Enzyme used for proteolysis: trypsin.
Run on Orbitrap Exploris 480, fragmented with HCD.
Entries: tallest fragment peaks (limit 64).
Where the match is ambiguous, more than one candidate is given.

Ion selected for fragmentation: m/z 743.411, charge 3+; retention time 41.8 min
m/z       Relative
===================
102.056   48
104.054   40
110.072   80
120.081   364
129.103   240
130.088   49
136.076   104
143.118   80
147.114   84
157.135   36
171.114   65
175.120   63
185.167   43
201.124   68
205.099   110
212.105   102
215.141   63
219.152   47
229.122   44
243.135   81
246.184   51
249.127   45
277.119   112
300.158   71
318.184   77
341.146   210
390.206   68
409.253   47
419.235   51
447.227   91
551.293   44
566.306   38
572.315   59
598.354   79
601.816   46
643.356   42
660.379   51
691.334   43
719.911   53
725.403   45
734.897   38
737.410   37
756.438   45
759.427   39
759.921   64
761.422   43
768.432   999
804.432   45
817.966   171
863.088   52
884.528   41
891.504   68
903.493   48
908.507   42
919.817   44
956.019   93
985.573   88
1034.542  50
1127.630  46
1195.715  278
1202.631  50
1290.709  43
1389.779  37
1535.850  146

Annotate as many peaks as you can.
147.114 (y1); 246.184 (y2); 409.253 (y3); 572.315 (y4); 643.356 (y5); 756.438 (y6); 884.528 (y7); 985.573 (y8); 1195.715 (y10); 598.354 (y10(2+)); 719.911 (y12(2+)); 1535.850 (y13); 768.432 (y13(2+)); 817.966 (y14(2+)); 891.504 (y15(2+)); 956.019 (y16(2+)); 205.099 (b2); 318.184 (b3); 447.227 (b4); 129.103 (y1-18); 130.088 (y1-17); 759.427 (y13-18(2+)); 759.921 (y13-17(2+)); 419.235 (a4); 737.410 (precursor-18(3+)); 143.118 (internal GI-28); 171.114 (internal GI); 212.105 (internal PN); 215.141 (internal IT); 243.135 (internal IE); 249.127 (internal EF-28); 277.119 (internal EF); 300.158 (internal GIE); 341.146 (internal PNE); 390.206 (internal IEF); 102.056 (imm. E); 120.081 (imm. F); 136.076 (imm. Y)

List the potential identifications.
FGIEFVPNEPITKLAYYVK
Match confidence: confident, 99%

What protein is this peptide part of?
5,10-methylenetetrahydromethanopterin reductase (mer, Q6M159, Methanococcus maripaludis), residues 3 to 21.

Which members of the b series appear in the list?
b2, b3 and b4.

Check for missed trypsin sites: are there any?
1; cleavage was missed after K13.

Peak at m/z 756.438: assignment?
What appears at m/z 756.438 is y6, namely the last 6 residues (LAYYVK), charge 1+.